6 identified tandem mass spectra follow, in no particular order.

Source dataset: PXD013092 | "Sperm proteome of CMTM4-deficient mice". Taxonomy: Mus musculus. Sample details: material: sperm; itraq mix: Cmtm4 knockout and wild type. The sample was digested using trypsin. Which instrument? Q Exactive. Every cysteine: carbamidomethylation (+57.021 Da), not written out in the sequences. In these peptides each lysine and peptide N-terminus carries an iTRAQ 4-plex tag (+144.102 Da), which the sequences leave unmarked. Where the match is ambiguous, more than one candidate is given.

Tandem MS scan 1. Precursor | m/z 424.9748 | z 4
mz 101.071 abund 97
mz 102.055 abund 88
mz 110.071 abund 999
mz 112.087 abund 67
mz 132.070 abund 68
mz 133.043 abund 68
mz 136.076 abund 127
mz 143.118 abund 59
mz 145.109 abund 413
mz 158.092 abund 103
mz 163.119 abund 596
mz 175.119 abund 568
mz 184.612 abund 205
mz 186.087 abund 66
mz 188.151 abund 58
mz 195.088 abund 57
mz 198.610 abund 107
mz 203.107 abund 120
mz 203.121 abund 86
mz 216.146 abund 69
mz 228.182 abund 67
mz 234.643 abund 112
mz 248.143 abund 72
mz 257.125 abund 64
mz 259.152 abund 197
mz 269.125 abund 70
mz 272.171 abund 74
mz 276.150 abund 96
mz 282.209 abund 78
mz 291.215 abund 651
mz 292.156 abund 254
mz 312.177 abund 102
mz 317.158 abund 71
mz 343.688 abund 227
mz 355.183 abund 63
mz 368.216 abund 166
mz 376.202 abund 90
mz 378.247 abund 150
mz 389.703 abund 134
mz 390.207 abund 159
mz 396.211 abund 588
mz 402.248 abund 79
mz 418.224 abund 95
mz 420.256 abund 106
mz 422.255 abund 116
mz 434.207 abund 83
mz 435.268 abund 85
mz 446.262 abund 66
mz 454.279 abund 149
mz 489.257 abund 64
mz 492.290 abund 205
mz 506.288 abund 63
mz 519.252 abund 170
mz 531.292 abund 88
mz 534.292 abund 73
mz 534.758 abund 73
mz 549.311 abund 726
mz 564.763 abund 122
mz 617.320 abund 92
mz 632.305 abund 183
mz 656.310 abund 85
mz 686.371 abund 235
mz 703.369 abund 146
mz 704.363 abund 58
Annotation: y1 +K (291.215) | y2 +S (378.247) | y3 +G (435.268) | y4 +G (492.290) | y5 +G (549.311) | y6 +H (686.371) | y6(2+) (343.688) | b1 +N (259.152) | b2 +H (396.211) | b2(2+) (198.610) | b3(2+) +V (248.143) | b6(2+) +AGQ (376.202) | a2 (368.216) | GQ-CO internal (158.092) | GQ internal (186.087) | HG internal (195.088) | AGQ internal (257.125) | Q immonium (101.071) | H immonium (110.071) | cleaved tag (145.109)
Potential peptides:
  NHVAGQM[+15.9949]LHGGGSK, probability 0.99
Molecular formula: C65[13C]6H117N23[15N]2O21S; Bonds covered: 10 of 13; Taxon: Mus musculus

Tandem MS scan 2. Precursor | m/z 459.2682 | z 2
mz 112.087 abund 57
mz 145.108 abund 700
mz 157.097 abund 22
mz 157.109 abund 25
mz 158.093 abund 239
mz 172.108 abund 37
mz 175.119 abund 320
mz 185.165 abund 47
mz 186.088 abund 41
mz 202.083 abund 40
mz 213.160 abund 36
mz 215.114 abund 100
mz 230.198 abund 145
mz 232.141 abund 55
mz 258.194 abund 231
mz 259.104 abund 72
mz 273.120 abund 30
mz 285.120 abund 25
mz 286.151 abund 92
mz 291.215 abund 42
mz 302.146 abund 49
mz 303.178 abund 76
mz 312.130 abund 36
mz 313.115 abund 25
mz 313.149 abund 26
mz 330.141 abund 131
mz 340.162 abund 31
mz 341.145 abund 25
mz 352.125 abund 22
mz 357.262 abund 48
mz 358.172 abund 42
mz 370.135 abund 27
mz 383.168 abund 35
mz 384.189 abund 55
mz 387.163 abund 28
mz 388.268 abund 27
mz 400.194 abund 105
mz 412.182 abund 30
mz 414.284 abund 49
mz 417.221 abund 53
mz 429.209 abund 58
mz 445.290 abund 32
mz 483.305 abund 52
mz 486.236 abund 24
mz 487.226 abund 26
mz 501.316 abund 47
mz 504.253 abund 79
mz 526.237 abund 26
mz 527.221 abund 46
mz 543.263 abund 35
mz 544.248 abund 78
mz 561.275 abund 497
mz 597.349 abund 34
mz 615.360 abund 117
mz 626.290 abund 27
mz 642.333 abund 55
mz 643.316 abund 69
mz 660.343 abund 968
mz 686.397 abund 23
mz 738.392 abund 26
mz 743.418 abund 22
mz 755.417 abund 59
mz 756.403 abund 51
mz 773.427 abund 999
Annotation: y1 +R (175.119) | y2 +G (232.141) | y3 +A (303.178) | y4 +N (417.221) | y5 +S (504.253) | y6 +G (561.275) | y7 +V (660.343) | b1 +I (258.194) | b2 +V (357.262) | b3 +G (414.284) | b4 +S (501.316) | b5 +N (615.360) | b6 +A (686.397) | b7 +G (743.418) | y1-H2O (157.109) | y1-NH3 (158.093) | y2-NH3 (215.114) | y3-NH3 (286.151) | y4-NH3 (400.194) | y5-NH3 (487.226) | y6-H2O (543.263) | y6-NH3 (544.248) | y7-H2O (642.333) | y7-NH3 (643.316) | b4-H2O (483.305) | b5-H2O (597.349) | a1 (230.198) | VG internal (157.097) | NA internal (186.088) | SN internal (202.083) | GSN internal (259.104) | SNA internal (273.120) | GSNA internal (330.141) | VGSN internal (358.172) | R-NH3 immonium (112.087) | cleaved tag (145.108)
Potential peptides:
  IVGSNAGR, probability 0.99
Molecular formula: C35[13C]3H68N13[15N]O12; Bonds covered: 7 of 7; Taxon: Mus musculus

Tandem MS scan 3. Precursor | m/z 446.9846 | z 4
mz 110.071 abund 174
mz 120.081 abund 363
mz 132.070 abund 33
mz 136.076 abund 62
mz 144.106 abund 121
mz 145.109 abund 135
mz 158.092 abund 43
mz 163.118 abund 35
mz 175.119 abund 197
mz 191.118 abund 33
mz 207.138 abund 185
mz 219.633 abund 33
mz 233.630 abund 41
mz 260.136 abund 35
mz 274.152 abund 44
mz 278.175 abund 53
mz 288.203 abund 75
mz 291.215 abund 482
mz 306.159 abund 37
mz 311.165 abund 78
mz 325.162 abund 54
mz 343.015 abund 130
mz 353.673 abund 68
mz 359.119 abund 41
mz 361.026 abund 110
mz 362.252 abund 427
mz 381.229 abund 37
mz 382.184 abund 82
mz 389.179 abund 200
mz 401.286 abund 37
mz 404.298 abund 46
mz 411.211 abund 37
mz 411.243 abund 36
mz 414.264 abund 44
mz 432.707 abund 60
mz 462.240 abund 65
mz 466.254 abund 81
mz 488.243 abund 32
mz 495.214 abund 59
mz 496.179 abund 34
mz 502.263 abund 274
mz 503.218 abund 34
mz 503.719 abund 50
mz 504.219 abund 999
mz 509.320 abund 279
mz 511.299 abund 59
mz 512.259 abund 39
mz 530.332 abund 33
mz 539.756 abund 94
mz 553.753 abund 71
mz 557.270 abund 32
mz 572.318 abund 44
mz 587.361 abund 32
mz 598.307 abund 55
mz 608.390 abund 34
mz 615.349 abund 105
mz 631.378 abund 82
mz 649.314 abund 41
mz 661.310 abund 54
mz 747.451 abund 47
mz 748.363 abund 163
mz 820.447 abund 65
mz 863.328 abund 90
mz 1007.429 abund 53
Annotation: y1 +K (291.215) | y2 +A (362.252) | y3 +F (509.320) | y4 +V (608.390) | b2 +HE (411.211) | b3 +T (512.259) | b4 +H (649.314) | b4(2+) (325.162) | b5(2+) +G (353.673) | b6(2+) +G (382.184) | b8 +ED (1007.429) | b8(2+) (504.219) | b9(2+) +V (553.753) | b8-H2O(2+) (495.214) | GGED internal (359.119) | H immonium (110.071) | F immonium (120.081) | cleaved tag (145.109)
Potential peptides:
  HETHGGEDVAVFAK, probability 0.99
Molecular formula: C73[13C]6H121N21[15N]2O24; Bonds covered: 11 of 13

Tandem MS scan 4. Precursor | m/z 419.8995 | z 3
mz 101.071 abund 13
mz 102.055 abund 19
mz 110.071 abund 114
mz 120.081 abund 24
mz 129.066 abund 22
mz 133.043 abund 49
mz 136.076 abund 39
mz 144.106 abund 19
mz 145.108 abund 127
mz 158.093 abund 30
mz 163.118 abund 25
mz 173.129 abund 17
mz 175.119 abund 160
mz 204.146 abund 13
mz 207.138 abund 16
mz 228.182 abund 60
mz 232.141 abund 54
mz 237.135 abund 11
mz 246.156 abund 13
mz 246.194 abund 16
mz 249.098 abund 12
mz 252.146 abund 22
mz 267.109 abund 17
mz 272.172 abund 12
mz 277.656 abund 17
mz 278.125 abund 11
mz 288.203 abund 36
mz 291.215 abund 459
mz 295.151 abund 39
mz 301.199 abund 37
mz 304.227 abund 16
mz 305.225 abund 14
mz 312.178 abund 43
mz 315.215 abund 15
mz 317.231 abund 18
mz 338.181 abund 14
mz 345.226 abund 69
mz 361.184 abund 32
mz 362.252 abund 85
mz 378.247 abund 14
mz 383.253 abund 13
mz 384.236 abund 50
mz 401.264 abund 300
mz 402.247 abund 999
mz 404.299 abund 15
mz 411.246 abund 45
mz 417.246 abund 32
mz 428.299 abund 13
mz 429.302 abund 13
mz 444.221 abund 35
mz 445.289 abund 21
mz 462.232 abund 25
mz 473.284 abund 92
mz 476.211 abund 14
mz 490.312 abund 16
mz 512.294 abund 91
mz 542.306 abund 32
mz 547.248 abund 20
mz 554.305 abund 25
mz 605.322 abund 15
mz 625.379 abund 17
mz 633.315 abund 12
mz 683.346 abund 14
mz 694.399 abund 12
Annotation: y1 +R (175.119) | y2 +H (312.178) | y3 +V (411.246) | y4 +T (512.294) | y5 +L (625.379) | b1 +S (232.141) | b2 +I (345.226) | b3 +Q (473.284) | b4 +C (633.315) | y1-NH3 (158.093) | y2-NH3 (295.151) | a1 (204.146) | a2 (317.231) | a3 (445.289) | a4 (605.322) | TVH internal (338.181) | Q immonium (101.071) | H immonium (110.071) | C(cam) immonium (133.043) | cleaved tag (145.108)
Potential peptides:
  SIQCLTVHR, probability 0.99
Molecular formula: C50[13C]3H92N17[15N]O15S; Bonds covered: 8 of 8; Taxon: Mus musculus

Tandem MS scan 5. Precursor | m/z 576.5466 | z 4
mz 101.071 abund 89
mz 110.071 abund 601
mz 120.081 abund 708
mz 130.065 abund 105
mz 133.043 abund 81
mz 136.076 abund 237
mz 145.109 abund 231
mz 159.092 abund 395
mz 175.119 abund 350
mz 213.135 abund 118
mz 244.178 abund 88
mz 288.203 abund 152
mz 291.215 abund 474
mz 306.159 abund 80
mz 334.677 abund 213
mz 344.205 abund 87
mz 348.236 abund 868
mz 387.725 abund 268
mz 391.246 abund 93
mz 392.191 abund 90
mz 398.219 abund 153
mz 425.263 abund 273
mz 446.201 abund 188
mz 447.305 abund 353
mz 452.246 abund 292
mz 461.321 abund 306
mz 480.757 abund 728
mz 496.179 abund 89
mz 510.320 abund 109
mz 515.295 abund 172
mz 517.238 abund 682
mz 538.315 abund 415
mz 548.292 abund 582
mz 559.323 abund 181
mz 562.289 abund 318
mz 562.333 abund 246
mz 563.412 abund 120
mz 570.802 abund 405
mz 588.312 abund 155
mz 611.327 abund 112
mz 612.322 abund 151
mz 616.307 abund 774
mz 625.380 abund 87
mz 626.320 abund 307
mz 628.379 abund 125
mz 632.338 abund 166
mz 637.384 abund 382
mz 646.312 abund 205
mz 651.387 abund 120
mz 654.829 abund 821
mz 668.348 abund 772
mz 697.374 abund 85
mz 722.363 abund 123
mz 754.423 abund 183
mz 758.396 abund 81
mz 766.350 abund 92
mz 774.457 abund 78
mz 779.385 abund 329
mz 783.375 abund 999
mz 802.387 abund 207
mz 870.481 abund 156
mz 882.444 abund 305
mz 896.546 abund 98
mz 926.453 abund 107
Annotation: y1 +R (175.119) | y2 +I (288.203) | y3 +H (425.263) | y3(2+) (213.135) | y5 +GE (611.327) | y6 +G (668.348) | y6(2+) (334.677) | y7 +D (783.375) | y7(2+) (392.191) | y8 +V (882.444) | b1 +V (244.178) | b2 +F (391.246) | b3 +F (538.315) | b4 +V (637.384) | b5(2+) +H (387.725) | b6(2+) +E (452.246) | b7(2+) +G (480.757) | b8(2+) +Y (562.289) | b9(2+) +Q (626.320) | b10(2+) +G (654.829) | y7-NH3 (766.350) | b10-NH3(2+) (646.312) | a3 (510.320) | Q immonium (101.071) | H immonium (110.071) | F immonium (120.081) | Y immonium (136.076) | cleaved tag (145.109)
Potential peptides:
  VFFVHEGYQGLVDGGEHIR, probability 0.99
Molecular formula: C103[13C]3H155N28[15N]O29; Bonds covered: 17 of 18; Taxon: Mus musculus

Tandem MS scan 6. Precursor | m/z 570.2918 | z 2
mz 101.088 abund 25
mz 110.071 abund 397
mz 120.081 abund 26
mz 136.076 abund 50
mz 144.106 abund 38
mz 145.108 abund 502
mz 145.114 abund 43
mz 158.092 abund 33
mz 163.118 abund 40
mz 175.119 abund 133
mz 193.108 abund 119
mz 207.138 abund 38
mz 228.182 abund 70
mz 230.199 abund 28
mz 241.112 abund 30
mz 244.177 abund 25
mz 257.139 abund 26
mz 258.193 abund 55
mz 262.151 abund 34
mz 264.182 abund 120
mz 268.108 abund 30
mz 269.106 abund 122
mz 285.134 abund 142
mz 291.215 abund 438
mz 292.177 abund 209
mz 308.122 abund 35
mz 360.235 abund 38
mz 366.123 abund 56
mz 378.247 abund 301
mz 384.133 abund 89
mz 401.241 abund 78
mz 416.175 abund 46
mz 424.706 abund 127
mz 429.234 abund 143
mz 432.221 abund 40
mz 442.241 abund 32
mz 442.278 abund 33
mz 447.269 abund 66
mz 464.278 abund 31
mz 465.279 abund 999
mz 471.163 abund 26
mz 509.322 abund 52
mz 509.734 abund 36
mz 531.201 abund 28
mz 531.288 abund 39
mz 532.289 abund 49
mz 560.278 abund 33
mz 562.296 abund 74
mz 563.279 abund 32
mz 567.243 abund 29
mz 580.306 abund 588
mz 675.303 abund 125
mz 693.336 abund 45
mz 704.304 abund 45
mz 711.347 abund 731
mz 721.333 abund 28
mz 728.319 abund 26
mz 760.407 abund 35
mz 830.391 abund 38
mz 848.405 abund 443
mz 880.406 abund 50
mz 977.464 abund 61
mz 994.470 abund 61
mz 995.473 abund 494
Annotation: y1 +K (291.215) | y2 +S (378.247) | y3 +S (465.279) | y4 +D (580.306) | y5 +M (711.347) | y6 +H (848.405) | y6(2+) (424.706) | b1 +F (292.177) | b2 +H (429.234) | b3 +M (560.278) | b4 +D (675.303) | y2-H2O (360.235) | y3-H2O (447.269) | y4-H2O (562.296) | y4-NH3 (563.279) | y5-H2O (693.336) | y6-H2O (830.391) | a1 (264.182) | a2 (401.241) | HM-CO internal (241.112) | HM internal (269.106) | HMD internal (384.133) | HMDS internal (471.163) | H immonium (110.071) | F immonium (120.081) | cleaved tag (145.108)
Potential peptides:
  FHMDSSK, probability 0.99
Molecular formula: C44[13C]6H78N12[15N]2O14S; Bonds covered: 6 of 6; Taxon: Mus musculus